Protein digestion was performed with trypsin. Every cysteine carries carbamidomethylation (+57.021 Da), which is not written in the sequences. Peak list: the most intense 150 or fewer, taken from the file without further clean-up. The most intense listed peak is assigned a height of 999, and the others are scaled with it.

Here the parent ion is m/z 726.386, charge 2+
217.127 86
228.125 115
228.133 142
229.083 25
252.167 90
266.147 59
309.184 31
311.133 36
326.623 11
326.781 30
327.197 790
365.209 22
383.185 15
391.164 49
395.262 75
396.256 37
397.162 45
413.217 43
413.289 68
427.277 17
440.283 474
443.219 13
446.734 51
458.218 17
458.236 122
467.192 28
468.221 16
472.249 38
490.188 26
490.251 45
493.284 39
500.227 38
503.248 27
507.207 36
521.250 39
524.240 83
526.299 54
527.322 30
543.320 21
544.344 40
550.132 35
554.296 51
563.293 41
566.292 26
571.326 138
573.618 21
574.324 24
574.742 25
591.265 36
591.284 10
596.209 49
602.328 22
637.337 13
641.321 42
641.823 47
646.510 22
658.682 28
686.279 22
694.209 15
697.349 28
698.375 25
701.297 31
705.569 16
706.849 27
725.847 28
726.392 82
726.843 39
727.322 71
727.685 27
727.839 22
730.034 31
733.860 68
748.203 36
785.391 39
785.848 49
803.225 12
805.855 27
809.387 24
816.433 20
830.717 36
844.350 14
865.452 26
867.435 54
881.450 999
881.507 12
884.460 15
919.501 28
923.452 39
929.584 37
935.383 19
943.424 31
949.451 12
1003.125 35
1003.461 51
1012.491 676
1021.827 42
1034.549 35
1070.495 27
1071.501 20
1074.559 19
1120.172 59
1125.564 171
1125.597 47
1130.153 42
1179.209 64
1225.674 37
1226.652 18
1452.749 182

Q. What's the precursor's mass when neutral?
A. 1450.757 Da = 2 × (m/z − 1.00728).

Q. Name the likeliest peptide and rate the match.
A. INVIMPFLYEGR, near certain, 99%

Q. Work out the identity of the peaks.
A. 524.240: y4; 637.337: y5; 881.450: y7; 1012.491: y8; 1125.564: y9; 563.293: y9++; 228.133: b2; 327.197: b3; 440.283: b4; 571.326: b5; 554.296: b5-NH3; 1074.559: b9-NH3